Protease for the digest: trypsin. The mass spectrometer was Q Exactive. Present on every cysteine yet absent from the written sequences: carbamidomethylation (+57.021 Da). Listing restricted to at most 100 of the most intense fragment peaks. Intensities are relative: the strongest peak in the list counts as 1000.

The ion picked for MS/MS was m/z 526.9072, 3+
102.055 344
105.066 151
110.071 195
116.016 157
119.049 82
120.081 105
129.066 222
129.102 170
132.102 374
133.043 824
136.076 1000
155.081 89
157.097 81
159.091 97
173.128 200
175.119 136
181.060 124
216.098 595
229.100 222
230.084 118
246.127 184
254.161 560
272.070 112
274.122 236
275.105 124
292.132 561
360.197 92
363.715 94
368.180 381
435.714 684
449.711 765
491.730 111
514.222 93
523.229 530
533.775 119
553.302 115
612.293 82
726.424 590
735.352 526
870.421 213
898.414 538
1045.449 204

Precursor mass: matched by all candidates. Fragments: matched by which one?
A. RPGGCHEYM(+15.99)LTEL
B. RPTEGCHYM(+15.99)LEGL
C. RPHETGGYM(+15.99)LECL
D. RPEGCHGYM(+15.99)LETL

Candidate C: RPHETGGYM(+15.99)LECL.

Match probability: 0.99
Fragment matches:
- 102.055: E immonium
- 110.071: H immonium
- 132.102: y1
- 133.043: C(cam) immonium
- 136.076: Y immonium
- 216.098: int TGG
- 254.161: b2
- 274.122: y2-H2O
- 292.132: y2
- 368.180: b7^2
- 449.711: b8^2
- 514.222: b9-H2O^2
- 523.229: b9^2
- 735.352: b7
- 870.421: a8
- 898.414: b8
- 1045.449: b9